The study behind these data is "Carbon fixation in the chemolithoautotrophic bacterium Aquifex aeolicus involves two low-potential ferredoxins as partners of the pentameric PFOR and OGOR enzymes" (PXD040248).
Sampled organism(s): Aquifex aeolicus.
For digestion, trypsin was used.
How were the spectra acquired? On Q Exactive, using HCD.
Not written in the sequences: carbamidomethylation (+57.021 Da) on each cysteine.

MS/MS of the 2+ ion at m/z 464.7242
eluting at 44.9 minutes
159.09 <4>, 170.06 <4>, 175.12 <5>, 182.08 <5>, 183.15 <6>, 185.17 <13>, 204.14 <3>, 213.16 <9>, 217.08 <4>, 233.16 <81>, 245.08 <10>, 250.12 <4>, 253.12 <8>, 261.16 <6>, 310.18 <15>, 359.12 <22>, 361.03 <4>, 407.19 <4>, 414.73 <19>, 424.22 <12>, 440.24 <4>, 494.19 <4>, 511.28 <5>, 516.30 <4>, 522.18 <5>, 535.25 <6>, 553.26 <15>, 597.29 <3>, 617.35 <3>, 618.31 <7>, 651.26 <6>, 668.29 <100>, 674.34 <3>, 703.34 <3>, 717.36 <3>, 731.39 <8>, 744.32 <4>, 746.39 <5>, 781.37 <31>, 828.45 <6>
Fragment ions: 310.18 -> y2 +YK, 424.22 -> y3 +N, 553.26 -> y4 +E, 668.29 -> y5 +D, 781.37 -> y6 +I, 261.16 -> b2 +FI, 407.19 -> y3-NH3, 535.25 -> y4-H2O, 651.26 -> y5-NH3, 233.16 -> a2, 217.08 -> DE-CO internal, 245.08 -> DE internal, 359.12 -> DEN internal, 522.18 -> DENY internal
Possible sequences:
1. FIDENYK (near certain)
Molecular formula: C43H61N9O14
Mass error: +0.1 ppm
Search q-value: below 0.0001
Protein: Small ribosomal subunit protein uS13 (rpsM, O66486)
Stretches of unproven order: Y6-K7